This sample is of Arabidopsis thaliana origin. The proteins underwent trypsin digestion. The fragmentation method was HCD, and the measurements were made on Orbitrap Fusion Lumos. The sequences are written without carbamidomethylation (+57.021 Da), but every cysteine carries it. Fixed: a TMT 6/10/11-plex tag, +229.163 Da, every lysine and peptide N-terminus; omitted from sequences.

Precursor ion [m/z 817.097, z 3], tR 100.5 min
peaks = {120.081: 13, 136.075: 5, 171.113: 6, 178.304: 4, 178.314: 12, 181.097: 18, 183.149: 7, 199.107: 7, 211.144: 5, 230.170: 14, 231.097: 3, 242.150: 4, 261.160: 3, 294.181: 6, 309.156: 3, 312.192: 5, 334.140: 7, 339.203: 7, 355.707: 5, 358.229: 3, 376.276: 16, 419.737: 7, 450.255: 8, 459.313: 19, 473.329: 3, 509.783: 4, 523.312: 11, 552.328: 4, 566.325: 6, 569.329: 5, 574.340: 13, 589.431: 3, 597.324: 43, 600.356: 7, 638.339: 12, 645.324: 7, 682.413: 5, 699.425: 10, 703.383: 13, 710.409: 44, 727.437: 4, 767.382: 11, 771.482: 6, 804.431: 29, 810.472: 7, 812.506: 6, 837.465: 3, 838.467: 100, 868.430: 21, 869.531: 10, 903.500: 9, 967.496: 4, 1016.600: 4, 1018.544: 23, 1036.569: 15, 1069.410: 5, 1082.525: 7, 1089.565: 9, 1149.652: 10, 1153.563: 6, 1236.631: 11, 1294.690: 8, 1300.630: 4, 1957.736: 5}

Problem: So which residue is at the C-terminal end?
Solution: Lysine (K)

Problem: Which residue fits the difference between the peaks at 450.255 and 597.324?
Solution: The observed gap, 147.069, agrees with the residue mass of phenylalanine (F), 147.068.

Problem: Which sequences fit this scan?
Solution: {"GYFIQPTIFADVTEDM(ox)K": "99%"}

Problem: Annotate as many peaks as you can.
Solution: 376.276: y1, 523.312: y2, 638.339: y3, 767.382: y4, 868.430: y5, 967.496: y6, 1082.525: y7, 1153.563: y8, 1300.630: y9, 450.255: b2, 597.324: b3, 710.409: b4, 838.467: b5, 1036.569: b7, 1149.652: b8, 459.313: y2-CH4SO, 574.340: y3-CH4SO, 703.383: y4-CH4SO, 804.431: y5-CH4SO, 903.500: y6-CH4SO, 1089.565: y8-CH4SO, 1236.631: y9-CH4SO, 569.329: a3, 682.413: a4, 810.472: a5, 171.113: internal PT-CO, 181.097: internal PT-H2O, 199.107: internal PT, 231.097: internal TE, 242.150: internal IQ, 261.160: internal FI, 294.181: internal PTI-H2O, 312.192: internal PTI, 334.140: internal FAD, 339.203: internal IQP, 645.324: internal PTIFAD, 120.081: Imm-F, 136.075: Imm-Y, 230.170: tag ion